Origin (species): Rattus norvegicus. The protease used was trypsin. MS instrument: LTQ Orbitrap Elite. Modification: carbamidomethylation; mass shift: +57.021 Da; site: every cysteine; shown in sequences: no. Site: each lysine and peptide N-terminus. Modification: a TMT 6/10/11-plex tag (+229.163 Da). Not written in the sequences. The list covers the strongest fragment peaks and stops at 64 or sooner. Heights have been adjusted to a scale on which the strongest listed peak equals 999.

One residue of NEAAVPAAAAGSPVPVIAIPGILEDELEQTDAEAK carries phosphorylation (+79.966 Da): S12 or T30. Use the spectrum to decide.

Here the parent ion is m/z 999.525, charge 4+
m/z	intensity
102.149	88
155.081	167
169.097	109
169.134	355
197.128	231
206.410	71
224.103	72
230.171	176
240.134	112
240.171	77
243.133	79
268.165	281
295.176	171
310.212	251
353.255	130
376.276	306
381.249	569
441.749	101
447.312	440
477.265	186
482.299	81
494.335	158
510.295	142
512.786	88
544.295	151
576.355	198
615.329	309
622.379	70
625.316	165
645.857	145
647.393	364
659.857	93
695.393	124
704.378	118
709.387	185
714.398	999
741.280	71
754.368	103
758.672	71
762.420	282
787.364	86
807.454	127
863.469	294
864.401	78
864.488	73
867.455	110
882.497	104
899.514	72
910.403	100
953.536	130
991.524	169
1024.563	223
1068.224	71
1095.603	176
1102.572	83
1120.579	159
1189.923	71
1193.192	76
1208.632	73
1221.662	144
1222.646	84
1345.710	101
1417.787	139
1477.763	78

A fit to y6+ at 863.469, y7+ at 991.524 and y8+ at 1120.579 is obtained with S12 and not with T30. The modified site is S12, giving NEAAVPAAAAGS[+79.9663]PVPVIAIPGILEDELEQTDAEAK.

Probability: 99%
Matched peaks:
155.081	PG internal
169.097	PA internal
169.134	VP-CO internal
197.128	VP internal
230.171	cleaved tag
240.134	PAA internal
243.133	LE internal
268.165	AVP internal
310.212	PVI internal
376.276	y1+
381.249	PVIA internal
447.312	y2+
494.335	PVIAI internal
510.295	PGILE internal
544.295	b3+
576.355	y3+
615.329	b4+
625.316	PGILED internal
647.393	y4+
714.398	b5+
762.420	y5+
863.469	y6+
864.488	b7-H2O+
882.497	b7+
953.536	b8+
991.524	y7+
1024.563	b9+
1095.603	b10+
1102.572	y8-H2O+
1120.579	y8+
1477.763	y26-NH3++